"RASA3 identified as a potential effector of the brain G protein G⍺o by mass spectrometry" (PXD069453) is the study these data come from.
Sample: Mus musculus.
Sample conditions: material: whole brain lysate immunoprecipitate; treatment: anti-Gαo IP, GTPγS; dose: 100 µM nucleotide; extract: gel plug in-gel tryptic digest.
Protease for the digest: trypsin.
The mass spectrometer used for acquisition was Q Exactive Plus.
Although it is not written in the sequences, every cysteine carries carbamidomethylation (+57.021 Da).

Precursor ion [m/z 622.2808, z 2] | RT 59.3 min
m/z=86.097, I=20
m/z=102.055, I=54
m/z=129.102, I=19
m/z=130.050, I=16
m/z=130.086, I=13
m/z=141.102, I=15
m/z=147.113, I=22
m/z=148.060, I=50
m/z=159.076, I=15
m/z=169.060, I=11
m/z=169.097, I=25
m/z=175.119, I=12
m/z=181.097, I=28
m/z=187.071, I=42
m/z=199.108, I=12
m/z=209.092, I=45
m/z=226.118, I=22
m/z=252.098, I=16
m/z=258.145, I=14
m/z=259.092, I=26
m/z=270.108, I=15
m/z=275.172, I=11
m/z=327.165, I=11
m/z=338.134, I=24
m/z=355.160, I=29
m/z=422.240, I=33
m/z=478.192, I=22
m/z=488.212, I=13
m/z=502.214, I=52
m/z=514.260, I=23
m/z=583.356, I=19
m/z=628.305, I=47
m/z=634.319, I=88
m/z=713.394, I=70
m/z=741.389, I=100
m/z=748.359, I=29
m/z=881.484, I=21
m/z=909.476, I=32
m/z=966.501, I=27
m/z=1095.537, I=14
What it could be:
1. (-17.03)-QPEGTNPDFQK, 0.99
PTMs: cyclisation to pyroglutamate on the N-terminus | Chemical formula: C54H78N14O20 | Calculated mass: 1242.5517 Da | Error: -3.7 ppm | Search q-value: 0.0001 | Source protein: G protein-regulated inducer of neurite outgrowth 3 (Gprin3, Q8BWS5) | Species: Mus musculus | Residues the ladder does not order: Q1-P2, G4-T5, P7-D8
Fragment ions:
immonium E	102.055
y1-H2O	129.102
y1-NH3	130.086
y1	147.113
a2	181.097
b2	209.092
y2-NH3	258.145
y2	275.172
b3	338.134
y3	422.240
b5-H2O	478.192
int(PDFQ)	488.212
y5	634.319
y6	748.359